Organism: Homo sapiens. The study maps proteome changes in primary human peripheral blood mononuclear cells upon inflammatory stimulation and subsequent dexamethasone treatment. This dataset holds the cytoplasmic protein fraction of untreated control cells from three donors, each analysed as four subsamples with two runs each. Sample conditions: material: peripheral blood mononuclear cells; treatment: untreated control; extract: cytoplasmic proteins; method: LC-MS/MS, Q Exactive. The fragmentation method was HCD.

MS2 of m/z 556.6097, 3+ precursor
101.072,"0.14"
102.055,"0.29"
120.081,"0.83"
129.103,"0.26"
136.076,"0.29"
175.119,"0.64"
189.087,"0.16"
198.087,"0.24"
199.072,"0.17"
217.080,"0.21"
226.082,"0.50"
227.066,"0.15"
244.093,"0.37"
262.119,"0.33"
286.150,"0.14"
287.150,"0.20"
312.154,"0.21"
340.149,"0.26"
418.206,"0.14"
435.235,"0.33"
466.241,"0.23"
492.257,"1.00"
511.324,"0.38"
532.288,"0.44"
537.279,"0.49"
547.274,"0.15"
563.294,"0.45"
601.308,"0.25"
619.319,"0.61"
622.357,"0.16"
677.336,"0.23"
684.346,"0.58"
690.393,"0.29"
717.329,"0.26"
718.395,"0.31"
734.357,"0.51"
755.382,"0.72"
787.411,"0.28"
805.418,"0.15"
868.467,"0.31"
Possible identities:
1. FRIDSVSEGNAGPYR, probability 99%
Molecular formula: C72H110N22O24 | Theoretical neutral mass: 1666.8063 Da | Observed mass: 1666.807 Da
Explained peaks: 175.12 (y1), 435.24 (y3), 492.26 (y4), 563.29 (y5), 677.34 (y6), 734.36 (y7), 532.29 (b4), 619.32 (b5), 718.40 (b6), 805.42 (b7), 418.21 (y3-NH3), 717.33 (y7-NH3), 287.15 (b2-NH3), 601.31 (b5-H2O), 787.41 (b7-H2O), 690.39 (a6), 189.09 (SE-CO internal), 199.07 (SE-H2O internal), 217.08 (SE internal), 102.06 (E immonium), 120.08 (F immonium), 136.08 (Y immonium)